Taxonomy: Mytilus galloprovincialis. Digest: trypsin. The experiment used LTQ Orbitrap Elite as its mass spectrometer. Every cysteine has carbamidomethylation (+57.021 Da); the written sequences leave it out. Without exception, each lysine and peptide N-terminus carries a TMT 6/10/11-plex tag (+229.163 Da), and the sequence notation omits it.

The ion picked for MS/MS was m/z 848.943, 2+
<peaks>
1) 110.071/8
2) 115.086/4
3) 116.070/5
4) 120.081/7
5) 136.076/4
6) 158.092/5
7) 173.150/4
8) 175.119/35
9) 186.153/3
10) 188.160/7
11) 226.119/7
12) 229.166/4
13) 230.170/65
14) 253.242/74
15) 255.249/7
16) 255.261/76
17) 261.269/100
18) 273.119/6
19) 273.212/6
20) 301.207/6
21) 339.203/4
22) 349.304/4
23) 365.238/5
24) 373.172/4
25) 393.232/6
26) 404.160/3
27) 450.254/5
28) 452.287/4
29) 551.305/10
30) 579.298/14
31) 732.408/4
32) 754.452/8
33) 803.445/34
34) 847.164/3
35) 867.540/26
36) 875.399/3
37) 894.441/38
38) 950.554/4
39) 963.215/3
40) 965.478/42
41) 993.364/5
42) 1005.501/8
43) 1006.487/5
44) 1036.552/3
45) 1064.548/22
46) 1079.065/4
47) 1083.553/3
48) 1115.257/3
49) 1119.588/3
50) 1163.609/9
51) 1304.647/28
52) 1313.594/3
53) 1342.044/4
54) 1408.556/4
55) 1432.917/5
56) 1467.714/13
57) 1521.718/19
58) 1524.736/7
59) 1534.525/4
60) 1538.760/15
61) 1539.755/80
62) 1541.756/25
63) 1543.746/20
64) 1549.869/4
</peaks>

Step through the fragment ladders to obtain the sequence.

Precursor m/z 848.943 at 2+ works out to 1695.871 Da neutral mass.

y ladder (C-terminus first), start = water + proton (19.018):
y1 175.119: +156.101 = R
y(n) 732.408: +557.289 = a stretch that the mass alone does not identify
y(n) 803.445: +71.037 = A
y(n) 1005.501: +202.056 = a gap, perhaps D + S
y(n) 1304.647: +299.146 = a gap, perhaps L/I + W
What remains between the final y ion and the whole peptide (MH+)? 392.23 = Y with the terminal +229.16

b ladder, read from the N-terminal end, beginning with a proton (1.007):
b1 393.232: +392.225 = Y with the terminal +229.16
b2 450.254: +57.022 = G
b3 579.298: +129.044 = E
b(n) 894.441: +315.143 = a stretch that the mass alone does not identify
b(n) 965.478: +71.037 = A
b(n) 1064.548: +99.070 = V
b(n) 1163.609: +99.061 = V

Joining the ladders at b 579.298 and y 1005.501: 113.09 = L/I
Joining the ladders at b 1163.609 and y 175.119: 359.16 = a stretch that the mass alone does not identify

These singly charged ions give only part of the sequence: YGEL[202.056]AVV[359.16]R. L = Leu or Ile.

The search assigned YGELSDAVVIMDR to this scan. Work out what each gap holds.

The gap of 202.056 is SD, calculated 202.059.
The gap of 359.16 is IMD, calculated 359.151.
Peptide mass: 1695.870 Da (calculated).

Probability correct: 99%
Fragment assignments:
136.076,Y immonium
158.092,y1-NH3
175.119,y1
230.170,tag ion
273.119,y2-NH3
365.238,a1
373.172,internal-SDAV
393.232,b1
404.160,y3-NH3
450.254,b2
551.305,a3
579.298,b3
732.408,y6
803.445,y7
894.441,b6
965.478,b7
1005.501,y9
1036.552,a8
1064.548,b8
1163.609,b9
1304.647,y12